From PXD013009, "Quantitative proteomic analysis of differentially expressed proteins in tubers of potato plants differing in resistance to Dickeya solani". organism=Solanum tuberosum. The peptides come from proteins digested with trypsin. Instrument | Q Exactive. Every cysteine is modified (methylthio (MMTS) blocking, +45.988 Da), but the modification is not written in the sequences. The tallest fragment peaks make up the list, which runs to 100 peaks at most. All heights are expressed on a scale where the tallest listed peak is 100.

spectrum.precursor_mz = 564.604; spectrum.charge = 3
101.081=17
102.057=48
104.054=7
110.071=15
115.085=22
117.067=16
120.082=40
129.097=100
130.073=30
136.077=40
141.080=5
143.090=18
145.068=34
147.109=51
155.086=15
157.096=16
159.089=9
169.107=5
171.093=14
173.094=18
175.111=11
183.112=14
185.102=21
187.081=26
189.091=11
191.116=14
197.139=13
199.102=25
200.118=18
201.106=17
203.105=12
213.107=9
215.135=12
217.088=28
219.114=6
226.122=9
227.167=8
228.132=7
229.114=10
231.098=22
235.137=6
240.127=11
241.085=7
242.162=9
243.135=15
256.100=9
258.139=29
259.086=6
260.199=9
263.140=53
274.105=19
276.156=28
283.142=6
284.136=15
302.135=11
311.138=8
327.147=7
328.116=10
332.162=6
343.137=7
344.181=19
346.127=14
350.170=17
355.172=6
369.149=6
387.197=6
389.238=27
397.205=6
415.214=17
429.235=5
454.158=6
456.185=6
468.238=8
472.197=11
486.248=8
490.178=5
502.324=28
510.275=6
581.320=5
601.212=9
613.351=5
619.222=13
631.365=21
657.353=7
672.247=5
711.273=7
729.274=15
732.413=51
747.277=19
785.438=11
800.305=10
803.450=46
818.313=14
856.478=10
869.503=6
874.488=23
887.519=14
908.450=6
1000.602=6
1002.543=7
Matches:
#1 SGESEEAGAAATELIEK: 0.99
PTMs: none; Calculated monoisotopic mass: 1690.7897 Da; Intensity explained: 28%; Bonds covered: 12 of 16; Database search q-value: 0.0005; Observed mass: 1690.790 Da; Order not shown by the fragments: S1-E3, S4-E5, E16-K17
What each peak is:
y6: 732.413
y7: 803.450
y2: 276.156
y4: 502.324
y3: 389.238
y8: 874.488
y5: 631.365
b8: 747.277
b3: 274.105
internal TEL: 344.181
a2: 117.067
b8-H2O: 729.274
b9: 818.313
internal ESE: 346.127
b6: 619.222
y7-H2O: 785.438
internal ATE: 302.135
b9-H2O: 800.305
y8-H2O: 856.478
internal ESE-H2O: 328.116
b6-H2O: 601.212
y10: 1002.543
y5-H2O: 613.351
y8-NH3^2+: 429.235
b5: 490.178
b7-H2O: 672.247